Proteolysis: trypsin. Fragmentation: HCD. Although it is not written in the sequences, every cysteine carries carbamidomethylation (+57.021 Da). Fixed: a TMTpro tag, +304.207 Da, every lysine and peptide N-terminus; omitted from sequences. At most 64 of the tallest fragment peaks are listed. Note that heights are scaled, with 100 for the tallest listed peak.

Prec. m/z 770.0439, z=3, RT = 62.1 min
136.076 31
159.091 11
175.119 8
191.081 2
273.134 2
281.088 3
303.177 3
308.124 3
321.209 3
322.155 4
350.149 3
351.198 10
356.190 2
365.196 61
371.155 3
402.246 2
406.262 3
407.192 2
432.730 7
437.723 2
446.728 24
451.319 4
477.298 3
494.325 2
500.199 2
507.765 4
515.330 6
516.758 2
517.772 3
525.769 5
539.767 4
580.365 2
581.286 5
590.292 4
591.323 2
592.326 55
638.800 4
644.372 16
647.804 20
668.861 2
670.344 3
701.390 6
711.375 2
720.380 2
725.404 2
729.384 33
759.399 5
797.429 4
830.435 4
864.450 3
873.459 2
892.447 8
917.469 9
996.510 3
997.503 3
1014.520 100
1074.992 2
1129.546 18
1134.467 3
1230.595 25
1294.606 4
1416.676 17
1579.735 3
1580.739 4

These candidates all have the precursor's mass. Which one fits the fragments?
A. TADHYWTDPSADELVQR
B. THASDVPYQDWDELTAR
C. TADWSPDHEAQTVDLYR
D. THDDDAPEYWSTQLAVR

TADHYWTDPSADELVQR, candidate A.

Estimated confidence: confident
Peak labels:
- 175.12: y1
- 303.18: y2
- 402.25: y3
- 515.33: y4
- 644.37: y5
- 759.40: y6
- 830.44: y7
- 917.47: y8
- 1014.52: y9
- 507.77: y9++
- 1129.55: y10
- 1230.60: y11
- 1416.68: y12
- 1579.74: y13
- 406.26: b1
- 477.30: b2
- 592.33: b3
- 729.38: b4
- 365.20: b4++
- 892.45: b5
- 446.73: b5++
- 539.77: b6++
- 590.29: b7++
- 1294.61: b8
- 647.80: b8++
- 996.51: y9-H2O
- 997.50: y9-NH3
- 711.38: b4-H2O
- 356.19: b4-H2O++
- 437.72: b5-H2O++
- 581.29: b7-H2O++
- 638.80: b8-H2O++
- 701.39: a4
- 864.45: a5
- 322.16: int YW-CO
- 350.15: int YW
- 371.16: int DPSA
- 500.20: int PSADE
- 136.08: immonium Y
- 159.09: immonium W
- 1580.74: y13 iso1